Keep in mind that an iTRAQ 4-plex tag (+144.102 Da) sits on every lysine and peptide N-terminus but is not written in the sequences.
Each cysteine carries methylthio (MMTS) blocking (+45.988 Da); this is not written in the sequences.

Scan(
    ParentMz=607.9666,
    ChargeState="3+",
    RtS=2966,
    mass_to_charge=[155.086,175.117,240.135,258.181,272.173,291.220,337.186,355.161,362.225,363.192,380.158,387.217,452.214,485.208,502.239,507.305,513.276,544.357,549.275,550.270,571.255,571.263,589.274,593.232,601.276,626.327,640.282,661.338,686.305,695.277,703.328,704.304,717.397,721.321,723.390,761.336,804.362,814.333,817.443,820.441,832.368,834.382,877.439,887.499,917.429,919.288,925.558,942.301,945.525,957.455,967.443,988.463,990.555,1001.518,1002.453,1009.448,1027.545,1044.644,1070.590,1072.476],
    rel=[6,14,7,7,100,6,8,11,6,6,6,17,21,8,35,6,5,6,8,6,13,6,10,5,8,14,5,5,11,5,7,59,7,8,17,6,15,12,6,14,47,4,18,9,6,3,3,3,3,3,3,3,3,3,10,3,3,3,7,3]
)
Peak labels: y(1) +R 175.117, y(2) +P 272.173, y(6) 626.327, y(7) +P 723.390, y(8) +P 820.441, y(9) +G 877.439, y(10) +L 990.555, b(3) +GGQ 387.217, b(4) +D 502.239, b(5) +S 589.274, b(6) +D 704.304, b(7) +Q 832.368, b(9) +LG 1002.453, b(4)-NH3 485.208, b(5)-H2O 571.263, b(7)-H2O 814.333, a(7) 804.362, internal-PAA 240.135, internal-PAAD 355.161, internal-PPAAD 452.214
Best match: GGQDSDQLGPPPAADPR
Conf.: 0.99
PTMs: only the fixed ones
Theoretical neutral mass: 1820.8775 Da
Mass error: +0.3 ppm
Intensity explained: 67%
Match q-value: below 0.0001
Protein: YbhB/YbcL family Raf kinase inhibitor-like protein (DN052_12595, A0A2W1KCW1)
Residues: 139-155
Neutral mass: 1820.878 Da
Order taken from the database: G1-Q3, P12-D15

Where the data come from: The sample derives from Acidithiobacillus ferrooxidans ATCC 53993. Sample details: strain: ATCC 53993; material: cells; itraq mix: control (114), adapted to 100 mM CdSO4 (115), 60 min shock in 75 mM CdSO4 (116). Digestion of the proteins employed trypsin. MS/MS acquired on TripleTOF 5600.